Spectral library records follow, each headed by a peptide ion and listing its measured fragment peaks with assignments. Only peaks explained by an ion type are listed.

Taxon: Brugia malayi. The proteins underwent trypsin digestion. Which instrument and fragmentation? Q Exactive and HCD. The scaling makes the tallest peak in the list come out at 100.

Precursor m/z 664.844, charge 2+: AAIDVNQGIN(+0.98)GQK
101.071 = 17 "imm. Q"
115.086 = 62 "a2"
129.102 = 89 "y1-18"
130.086 = 30 "y1-17"
143.081 = 63 "b2"
143.117 = 16 "internal GI-28"
147.112 = 48 "y1"
157.133 = 29 "internal AI-28"
171.112 = 11 "internal GI"
185.128 = 17 "internal AI"
186.086 = 19 "internal QG"
187.107 = 42 "internal DV-28"
201.123 = 20 "internal ID-28"
215.102 = 22 "internal DV"
229.117 = 55 "internal ID"
243.108 = 29 "internal NQ"
256.165 = 24 "b3"
258.144 = 20 "y2-17"
286.138 = 25 "internal GIN(+0.98)"
300.129 = 16 "internal NQG"
300.154 = 28 "internal AID"
315.165 = 16 "y3-17"
332.191 = 72 "y3"
371.191 = 48 "b4"
430.192 = 10 "y4-17"
447.218 = 55 "y4"
470.259 = 13 "b5"
560.301 = 12 "y5"
593.804 = 21 "y11^2+"
617.323 = 76 "y6"
728.354 = 21 "y7-17"
745.380 = 19 "y7"
842.397 = 16 "y8-17"
859.423 = 100 "y8"
958.491 = 39 "y9"
1056.494 = 14 "y10-17"
1073.519 = 77 "y10"
1186.598 = 11 "y11"
Estimated confidence: 0.99

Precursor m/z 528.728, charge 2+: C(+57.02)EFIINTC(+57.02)
102.055 = 9 "imm. E"
120.081 = 52 "imm. F"
133.043 = 61 "a1"
161.038 = 9 "y1-18"
179.048 = 97 "y1"
198.087 = 4 "internal NT-18"
199.180 = 12 "internal II-28"
216.097 = 11 "internal NT"
227.175 = 6 "internal II"
228.134 = 6 "internal IN"
233.164 = 21 "internal FI-28"
249.123 = 6 "internal EF-28"
261.159 = 8 "internal FI"
262.085 = 58 "a2"
272.070 = 10 "b2-18"
277.118 = 7 "internal EF"
280.096 = 37 "y2"
290.080 = 100 "b2"
376.128 = 27 "y3-18"
377.111 = 14 "y3-17"
409.152 = 8 "a3"
419.137 = 6 "b3-18"
437.148 = 91 "b3"
489.211 = 6 "y4-18"
519.720 = 5 "precursor-18^2+"
522.237 = 9 "a4"
532.221 = 4 "b4-18"
550.232 = 24 "b4"
663.314 = 5 "b5"
Estimated confidence: 0.99

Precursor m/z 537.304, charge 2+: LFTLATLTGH
110.071 = 42 "imm. H"
120.080 = 100 "imm. F"
156.076 = 53 "y1"
157.133 = 3 "internal LA-28"
173.091 = 3 "internal AT"
185.127 = 3 "internal LA"
187.143 = 30 "internal TL-28"
195.087 = 8 "y2-18"
197.128 = 14 "internal TL-18"
213.097 = 27 "y2"
215.138 = 18 "internal TL"
231.112 = 6 "internal FT-18"
233.164 = 47 "a2"
249.122 = 5 "internal FT"
261.158 = 20 "b2"
268.164 = 6 "internal TLA-18"
286.174 = 5 "internal TLA"
314.144 = 19 "y3"
344.195 = 11 "b3-18"
362.206 = 9 "b3"
398.220 = 5 "y8-18^2+"
427.227 = 5 "y4"
471.753 = 5 "y9-18^2+"
472.254 = 5 "y9-18^2+ iso1"
528.276 = 9 "y5"
581.299 = 5 "y6-18"
599.311 = 20 "y6"
712.396 = 9 "y7"
795.434 = 3 "y8-18"
813.442 = 28 "y8"
Estimated confidence: 0.99

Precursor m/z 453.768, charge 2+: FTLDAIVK
120.081 = 100 "imm. F"
129.102 = 8 "y1-18"
130.086 = 6 "y1-17"
147.112 = 9 "y1"
157.133 = 4 "internal AI-28"
159.076 = 2 "internal DA-28"
185.128 = 2 "internal AI"
187.071 = 3 "internal DA"
187.144 = 9 "internal TL-28"
197.128 = 3 "internal TL-18"
201.123 = 5 "internal LD-28"
215.138 = 5 "internal TL"
221.128 = 19 "a2"
228.170 = 2 "y2-18"
229.118 = 14 "internal LD"
231.112 = 4 "b2-18"
246.180 = 10 "y2"
249.122 = 7 "b2"
300.154 = 17 "internal LDA"
312.155 = 1 "internal TLD-18"
330.165 = 7 "internal TLD"
359.264 = 2 "y3"
399.222 = 2 "internal DAIV"
401.201 = 4 "internal TLDA"
413.237 = 2 "internal LDAI"
430.301 = 5 "y4"
444.762 = 2 "precursor-18^2+"
545.328 = 7 "y5"
658.411 = 23 "y6"
759.458 = 12 "y7"
Estimated confidence: 0.99